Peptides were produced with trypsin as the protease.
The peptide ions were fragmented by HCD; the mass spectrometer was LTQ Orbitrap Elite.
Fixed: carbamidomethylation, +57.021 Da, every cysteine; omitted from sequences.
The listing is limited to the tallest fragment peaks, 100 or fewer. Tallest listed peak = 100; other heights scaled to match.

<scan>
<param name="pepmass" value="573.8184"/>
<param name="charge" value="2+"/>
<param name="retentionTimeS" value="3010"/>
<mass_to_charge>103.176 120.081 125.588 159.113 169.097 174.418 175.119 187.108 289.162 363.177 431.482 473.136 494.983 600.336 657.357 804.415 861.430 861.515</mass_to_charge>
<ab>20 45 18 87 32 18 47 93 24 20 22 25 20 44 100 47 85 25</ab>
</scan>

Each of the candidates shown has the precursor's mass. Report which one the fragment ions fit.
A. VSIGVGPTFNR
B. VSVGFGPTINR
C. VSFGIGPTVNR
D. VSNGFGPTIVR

B fits best.

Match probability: 0.99
Identified fragments:
  120.081 F immonium
  159.113 a2
  169.097 b2-H2O
  175.119 y1
  187.108 b2
  289.162 y2
  600.336 y5
  657.357 y6
  804.415 y7
  861.430 y8